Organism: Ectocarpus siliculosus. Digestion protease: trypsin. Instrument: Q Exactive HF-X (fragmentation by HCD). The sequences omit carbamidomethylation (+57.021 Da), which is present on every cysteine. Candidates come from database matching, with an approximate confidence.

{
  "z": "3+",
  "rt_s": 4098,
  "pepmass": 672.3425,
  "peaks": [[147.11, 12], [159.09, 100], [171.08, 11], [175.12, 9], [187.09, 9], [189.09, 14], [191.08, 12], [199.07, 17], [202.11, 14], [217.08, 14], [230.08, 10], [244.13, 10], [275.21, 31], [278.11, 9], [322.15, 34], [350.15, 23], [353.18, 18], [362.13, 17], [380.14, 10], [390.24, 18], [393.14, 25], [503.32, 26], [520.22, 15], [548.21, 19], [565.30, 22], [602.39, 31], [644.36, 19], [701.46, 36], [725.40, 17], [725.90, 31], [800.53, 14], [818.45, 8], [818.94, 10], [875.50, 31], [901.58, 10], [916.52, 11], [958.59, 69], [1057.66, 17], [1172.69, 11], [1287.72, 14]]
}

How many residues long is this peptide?
The peptide is 17 residues long.

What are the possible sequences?
ESYWYNDVGTVVVIDKK
Certainty: 99%

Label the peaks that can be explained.
147.11  y1
159.09  immonium W
189.09  a2
199.07  b2-H2O
217.08  b2
230.08  internal ND
244.13  internal DK
275.21  y2
278.11  internal YN
322.15  internal YW-CO
350.15  internal YW
362.13  b3-H2O
380.14  b3
390.24  y3
393.14  internal YND
503.32  y4
548.21  b4-H2O
602.39  y5
701.46  y6
725.40  y13(2+)
800.53  y7
818.45  y14(2+)
901.58  y8
958.59  y9
1057.66  y10
1172.69  y11

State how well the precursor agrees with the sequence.
We calculate m/z 672.3422, so the error is +0.5 ppm.

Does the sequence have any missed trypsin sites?
Missed sites: 1, after K16.

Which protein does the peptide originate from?
Photosystem I reaction center subunit IV (psaE, D1J723), residues 14 to 30.